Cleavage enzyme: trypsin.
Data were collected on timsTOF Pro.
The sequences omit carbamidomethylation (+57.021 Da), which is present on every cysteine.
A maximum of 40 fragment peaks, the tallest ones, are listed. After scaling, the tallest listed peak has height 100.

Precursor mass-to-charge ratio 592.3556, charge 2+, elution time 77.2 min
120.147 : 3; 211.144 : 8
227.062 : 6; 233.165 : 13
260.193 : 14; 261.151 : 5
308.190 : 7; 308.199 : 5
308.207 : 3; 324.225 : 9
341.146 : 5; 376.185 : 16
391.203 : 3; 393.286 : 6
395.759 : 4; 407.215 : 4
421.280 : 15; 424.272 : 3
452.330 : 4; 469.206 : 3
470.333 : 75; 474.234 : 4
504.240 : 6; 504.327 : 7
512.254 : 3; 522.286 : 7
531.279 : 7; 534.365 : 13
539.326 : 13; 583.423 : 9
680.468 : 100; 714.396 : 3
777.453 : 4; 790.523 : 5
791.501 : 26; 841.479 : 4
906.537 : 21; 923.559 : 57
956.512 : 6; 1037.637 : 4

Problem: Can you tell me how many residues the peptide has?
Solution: The peptide has 10 residues.

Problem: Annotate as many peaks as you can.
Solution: 680.47 y6 | 470.33 y4 | 923.56 y8 | 791.50 y7-NH3 | 906.54 y8-NH3 | 376.19 b3 | 421.28 int. PLPI | 260.19 y2 | 233.17 a2 | 534.37 int. PLPII | 324.23 int. LPI | 583.42 y5 | 211.14 int. PL | 504.24 b4 | 308.20 int. PLP | 341.15 int. DQP | 714.40 b6

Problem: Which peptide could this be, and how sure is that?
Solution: FIDQPLPIIK
Certainty: very strong

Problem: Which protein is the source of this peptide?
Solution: Elongation factor 1-gamma (tef3, P40921), residues 207 to 216.

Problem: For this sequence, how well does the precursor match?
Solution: Theoretical m/z 592.3579; mass error -3.9 ppm.

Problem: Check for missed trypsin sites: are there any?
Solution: No.

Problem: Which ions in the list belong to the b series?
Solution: b3, b4 and b6.